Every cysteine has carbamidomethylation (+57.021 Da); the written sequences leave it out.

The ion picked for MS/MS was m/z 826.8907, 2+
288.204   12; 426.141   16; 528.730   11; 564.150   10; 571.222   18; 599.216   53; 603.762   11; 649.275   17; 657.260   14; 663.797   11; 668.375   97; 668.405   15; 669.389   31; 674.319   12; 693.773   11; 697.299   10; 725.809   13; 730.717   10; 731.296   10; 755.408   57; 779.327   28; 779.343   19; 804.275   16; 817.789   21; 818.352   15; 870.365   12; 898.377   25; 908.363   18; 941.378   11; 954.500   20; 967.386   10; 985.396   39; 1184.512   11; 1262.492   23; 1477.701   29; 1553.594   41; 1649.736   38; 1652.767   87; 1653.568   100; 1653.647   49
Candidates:
#1 VDLY[+79.9663]QQASPPDALR, probability 90%
PTMs: phosphorylation on Y4
Elemental formula: C69H110N19O26P
Monoisotopic mass: 1651.7607 Da
Explained intensity: 35%
Protein: Protein PRRC2A (PRRC2A, P48634)
Protein positions: 2106-2119
Fragment assignments:
288.204   12 "y(2)"; 426.141   16 "unassigned"; 528.730   11 "unassigned"; 564.150   10 "unassigned"; 571.222   18 "b(4)"; 599.216   53 "unassigned"; 603.762   11 "unassigned"; 649.275   17 "unassigned"; 657.260   14 "unassigned"; 663.797   11 "unassigned"; 668.375   97 "y(6)"; 668.405   15 "unassigned"; 669.389   31 "unassigned"; 674.319   12 "unassigned"; 693.773   11 "unassigned"; 697.299   10 "unassigned"; 725.809   13 "unassigned"; 730.717   10 "unassigned"; 731.296   10 "unassigned"; 755.408   57 "y(7)"; 779.327   28 "unassigned"; 779.343   19 "unassigned"; 804.275   16 "unassigned"; 817.789   21 "unassigned"; 818.352   15 "unassigned"; 870.365   12 "unassigned"; 898.377   25 "b(7)"; 908.363   18 "unassigned"; 941.378   11 "unassigned"; 954.500   20 "y(9)"; 967.386   10 "b(8)-H2O"; 985.396   39 "b(8)"; 1184.512   11 "unassigned"; 1262.492   23 "unassigned"; 1477.701   29 "unassigned"; 1553.594   41 "unassigned"; 1649.736   38 "unassigned"; 1652.767   87 "prec"; 1653.568   100 "unassigned"; 1653.647   49 "unassigned"

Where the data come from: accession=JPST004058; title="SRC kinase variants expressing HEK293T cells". The sample was taken from Homo sapiens. Sample details: strain: HEK293T; material: cell lysate; extract: TiO2 phosphopeptide enrichment. Protein cleavage by trypsin.